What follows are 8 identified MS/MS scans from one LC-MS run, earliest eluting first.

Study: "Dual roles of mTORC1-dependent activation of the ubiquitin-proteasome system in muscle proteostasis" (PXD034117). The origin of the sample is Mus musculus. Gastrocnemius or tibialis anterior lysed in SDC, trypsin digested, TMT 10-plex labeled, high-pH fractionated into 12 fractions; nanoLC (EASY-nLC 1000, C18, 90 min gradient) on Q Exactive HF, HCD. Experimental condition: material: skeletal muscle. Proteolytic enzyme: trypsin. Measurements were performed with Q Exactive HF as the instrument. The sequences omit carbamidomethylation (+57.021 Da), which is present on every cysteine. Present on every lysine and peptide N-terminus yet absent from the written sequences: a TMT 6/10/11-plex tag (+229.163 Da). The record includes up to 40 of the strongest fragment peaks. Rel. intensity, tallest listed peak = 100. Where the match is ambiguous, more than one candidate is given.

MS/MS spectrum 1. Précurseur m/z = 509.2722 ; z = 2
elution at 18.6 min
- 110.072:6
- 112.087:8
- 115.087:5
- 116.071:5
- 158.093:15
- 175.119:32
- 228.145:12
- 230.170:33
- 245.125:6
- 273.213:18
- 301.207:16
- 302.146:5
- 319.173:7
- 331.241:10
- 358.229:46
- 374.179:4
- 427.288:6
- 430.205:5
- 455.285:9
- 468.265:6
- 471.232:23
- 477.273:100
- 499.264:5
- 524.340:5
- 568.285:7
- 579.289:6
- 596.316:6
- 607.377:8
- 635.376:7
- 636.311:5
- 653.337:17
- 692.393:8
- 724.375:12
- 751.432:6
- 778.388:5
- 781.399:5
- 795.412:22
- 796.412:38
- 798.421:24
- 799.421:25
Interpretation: AGPPM[+15.9949]GSR, probability 98%
Modifications: oxidation on M5 | Mass error: +2.2 ppm | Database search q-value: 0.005
Assignments: 175.119 y1+, 319.173 y3+, 301.207 b1+, 358.229 b2+, 455.285 b3+, 158.093 y1-NH3+, 245.125 y2-NH3+, 302.146 y3-NH3+, 499.264 y5-CH4SO+, 596.316 y6-CH4SO+, 653.337 y7-CH4SO+, 635.376 b5-CH4SO+, 692.393 b6-CH4SO+, 273.213 a1+, 427.288 a3+, 477.273 precursor-CH4SO++, 112.087 imm(R-NH3), 230.170 whole tag

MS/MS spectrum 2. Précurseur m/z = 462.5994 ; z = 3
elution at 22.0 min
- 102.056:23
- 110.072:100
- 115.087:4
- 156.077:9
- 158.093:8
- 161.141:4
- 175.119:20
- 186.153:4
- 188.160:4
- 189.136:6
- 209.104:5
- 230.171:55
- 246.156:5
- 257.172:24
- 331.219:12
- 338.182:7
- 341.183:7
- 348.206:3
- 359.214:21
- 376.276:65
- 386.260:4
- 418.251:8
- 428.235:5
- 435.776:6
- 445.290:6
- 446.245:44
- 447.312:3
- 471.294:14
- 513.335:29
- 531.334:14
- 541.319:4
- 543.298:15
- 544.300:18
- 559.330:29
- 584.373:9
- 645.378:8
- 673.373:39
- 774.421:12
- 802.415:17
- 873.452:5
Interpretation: ESLNEAHK, probability 99%
Modifications: only the fixed ones | Mass error: +3.4 ppm | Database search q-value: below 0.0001 | Protein's organism: Mus musculus
Assignments: 376.276 y1+, 513.335 y2+, 257.172 y2++, 584.373 y3+, 359.214 b1+, 446.245 b2+, 559.330 b3+, 673.373 b4+, 802.415 b5+, 873.452 b6+, 348.206 y4-H2O++, 428.235 b2-H2O+, 541.319 b3-H2O+, 331.219 a1+, 418.251 a2+, 531.334 a3+, 645.378 a4+, 774.421 a5+, 209.104 int. AH, 102.056 imm(E), 110.072 imm(H), 230.171 whole tag

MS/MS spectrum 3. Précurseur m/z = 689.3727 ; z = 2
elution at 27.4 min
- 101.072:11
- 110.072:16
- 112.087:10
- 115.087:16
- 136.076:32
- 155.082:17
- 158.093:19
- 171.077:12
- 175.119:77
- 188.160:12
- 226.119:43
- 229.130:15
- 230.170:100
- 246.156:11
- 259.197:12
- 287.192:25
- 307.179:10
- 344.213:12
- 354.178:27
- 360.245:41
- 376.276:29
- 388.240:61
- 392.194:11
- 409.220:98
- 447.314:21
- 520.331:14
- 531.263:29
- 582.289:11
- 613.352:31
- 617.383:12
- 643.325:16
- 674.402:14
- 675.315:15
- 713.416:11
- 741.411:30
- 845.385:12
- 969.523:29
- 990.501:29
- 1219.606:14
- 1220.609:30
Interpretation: GTPQQIDYAR, probability 99%
Modifications: only the fixed ones | Mass error: +4.2 ppm | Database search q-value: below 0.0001 | Protein's organism: Mus musculus
Assignments: 175.119 y1+, 246.156 y2+, 409.220 y3+, 990.501 y8+, 287.192 b1+, 388.240 b2+, 613.352 b4+, 741.411 b5+, 969.523 b7+, 158.093 y1-NH3+, 229.130 y2-NH3+, 392.194 y3-NH3+, 259.197 a1+, 360.245 a2+, 713.416 a5+, 226.119 int. PQ, 354.178 int. PQQ, 582.289 int. PQQID, 101.072 imm(Q), 112.087 imm(R-NH3), 136.076 imm(Y), 230.170 whole tag

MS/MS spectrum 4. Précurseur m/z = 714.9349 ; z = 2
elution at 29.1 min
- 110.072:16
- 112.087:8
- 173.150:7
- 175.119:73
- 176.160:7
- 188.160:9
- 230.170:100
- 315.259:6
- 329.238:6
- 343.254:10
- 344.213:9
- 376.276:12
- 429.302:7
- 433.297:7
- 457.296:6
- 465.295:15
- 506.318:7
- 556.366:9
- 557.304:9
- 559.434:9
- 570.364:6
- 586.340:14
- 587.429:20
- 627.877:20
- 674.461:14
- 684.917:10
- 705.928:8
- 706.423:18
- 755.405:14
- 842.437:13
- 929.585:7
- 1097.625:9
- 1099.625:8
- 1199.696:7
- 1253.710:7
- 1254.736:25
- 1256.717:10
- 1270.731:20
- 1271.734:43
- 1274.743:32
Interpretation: KSPTGPLDR, probability 99%
Modifications: only the fixed ones | Mass error: +3.5 ppm | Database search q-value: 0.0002 | Protein's organism: Mus musculus
Assignments: 175.119 y1+, 557.304 y5+, 755.405 y7+, 842.437 y8+, 587.429 b1+, 674.461 b2+, 929.585 b5+, 465.295 b5++, 570.364 b7++, 1254.736 b8+, 627.877 b8++, 559.434 a1+, 705.928 precursor-H2O++, 706.423 precursor-NH3++, 112.087 imm(R-NH3), 230.170 whole tag

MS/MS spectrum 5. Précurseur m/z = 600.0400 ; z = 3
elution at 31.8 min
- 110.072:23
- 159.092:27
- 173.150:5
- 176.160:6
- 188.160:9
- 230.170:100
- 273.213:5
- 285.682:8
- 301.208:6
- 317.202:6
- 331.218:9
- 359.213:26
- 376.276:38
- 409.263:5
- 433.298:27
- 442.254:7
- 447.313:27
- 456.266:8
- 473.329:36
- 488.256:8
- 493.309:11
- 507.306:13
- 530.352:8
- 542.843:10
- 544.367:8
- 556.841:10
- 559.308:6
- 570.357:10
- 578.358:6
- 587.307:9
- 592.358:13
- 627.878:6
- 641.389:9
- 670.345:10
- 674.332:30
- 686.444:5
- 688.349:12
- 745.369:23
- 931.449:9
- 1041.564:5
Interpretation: EEKPAVAAAPK, probability 99%
Modifications: only the fixed ones | Mass error: +0.7 ppm | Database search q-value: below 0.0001 | Protein's organism: Mus musculus
Assignments: 376.276 y1+, 473.329 y2+, 544.367 y3+, 686.444 y5+, 359.213 b1+, 488.256 b2+, 507.306 b5++, 556.841 b6++, 592.358 b7++, 627.878 b8++, 331.218 a1+, 230.170 whole tag
Probably co-isolated: ASNGDAWVEAHGK, charge 3, m/z 600.66; its peaks: 433.298 y2+, 559.308 b4+, 570.357 y3+, 674.332 b5+, 745.369 b6+, 931.449 b7+

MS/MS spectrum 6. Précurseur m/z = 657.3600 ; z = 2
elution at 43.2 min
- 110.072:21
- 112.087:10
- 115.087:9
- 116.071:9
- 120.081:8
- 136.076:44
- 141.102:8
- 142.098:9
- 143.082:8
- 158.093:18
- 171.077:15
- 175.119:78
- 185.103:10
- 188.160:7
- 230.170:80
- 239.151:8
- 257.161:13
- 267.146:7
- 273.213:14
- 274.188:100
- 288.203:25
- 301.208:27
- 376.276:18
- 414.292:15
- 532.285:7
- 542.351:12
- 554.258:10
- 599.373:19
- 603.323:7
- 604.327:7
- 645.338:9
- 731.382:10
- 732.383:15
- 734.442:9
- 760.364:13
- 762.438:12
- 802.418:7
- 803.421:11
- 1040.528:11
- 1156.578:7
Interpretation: ALQGYYDVR, probability 99%
Modifications: only the fixed ones | Mass error: +5.8 ppm | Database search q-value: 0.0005 | Protein's organism: Mus musculus
Assignments: 175.119 y1+, 274.188 y2+, 301.208 b1+, 414.292 b2+, 542.351 b3+, 599.373 b4+, 762.438 b5+, 1040.528 b7+, 158.093 y1-NH3+, 257.161 y2-NH3+, 273.213 a1+, 734.442 a5+, 112.087 imm(R-NH3), 136.076 imm(Y), 230.170 whole tag

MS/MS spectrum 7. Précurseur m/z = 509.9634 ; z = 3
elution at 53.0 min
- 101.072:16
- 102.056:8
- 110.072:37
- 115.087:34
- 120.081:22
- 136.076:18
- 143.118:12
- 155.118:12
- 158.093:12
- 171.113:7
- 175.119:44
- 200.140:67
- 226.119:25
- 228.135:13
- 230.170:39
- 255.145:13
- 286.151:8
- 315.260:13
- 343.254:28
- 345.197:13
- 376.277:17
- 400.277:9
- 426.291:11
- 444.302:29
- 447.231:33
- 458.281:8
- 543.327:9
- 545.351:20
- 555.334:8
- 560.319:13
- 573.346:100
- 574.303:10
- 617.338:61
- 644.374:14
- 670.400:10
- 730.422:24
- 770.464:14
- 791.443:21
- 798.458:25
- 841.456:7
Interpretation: LTEPQLGLGSQR, probability 99%
Modifications: only the fixed ones | Mass error: +4.2 ppm | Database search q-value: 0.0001 | Protein's organism: Mus musculus
Assignments: 175.119 y1+, 447.231 y4+, 560.319 y5+, 617.338 y6+, 730.422 y7+, 343.254 b1+, 444.302 b2+, 573.346 b3+, 670.400 b4+, 798.458 b5+, 158.093 y1-NH3+, 286.151 y2-NH3+, 841.456 y8-NH3+, 426.291 b2-H2O+, 555.334 b3-H2O+, 315.260 a1+, 545.351 a3+, 770.464 a5+, 143.118 int. LG-CO, 171.113 int. LG, 226.119 int. PQ, 228.135 int. GLG, 101.072 imm(Q), 102.056 imm(E), 230.170 whole tag

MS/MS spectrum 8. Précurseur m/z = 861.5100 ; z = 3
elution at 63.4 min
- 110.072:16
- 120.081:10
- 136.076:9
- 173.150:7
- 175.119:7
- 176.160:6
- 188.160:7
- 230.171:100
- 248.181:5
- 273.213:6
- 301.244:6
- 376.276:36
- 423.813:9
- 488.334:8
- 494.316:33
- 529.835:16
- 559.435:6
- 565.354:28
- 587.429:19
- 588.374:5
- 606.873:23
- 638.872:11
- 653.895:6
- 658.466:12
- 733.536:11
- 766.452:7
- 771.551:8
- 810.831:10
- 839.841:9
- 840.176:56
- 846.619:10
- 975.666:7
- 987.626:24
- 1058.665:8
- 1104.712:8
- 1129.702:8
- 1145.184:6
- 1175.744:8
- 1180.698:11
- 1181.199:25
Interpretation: KAITDAAM[+15.9949]MAEELKK, probability 95%
Modifications: oxidation on M8 | Mass error: +3.4 ppm | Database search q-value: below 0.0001
Assignments: 376.276 y1+, 733.536 y2+, 846.619 y3+, 423.813 y3++, 975.666 y4+, 488.334 y4++, 1104.712 y5+, 1175.744 y6+, 588.374 y6++, 653.895 y7++, 587.429 b1+, 658.466 b2+, 771.551 b3+, 987.626 b5+, 494.316 b5++, 1058.665 b6+, 529.835 b6++, 1129.702 b7+, 565.354 b7++, 638.872 b8++, 559.435 a1+, 840.176 precursor-CH4SO+++, 230.171 whole tag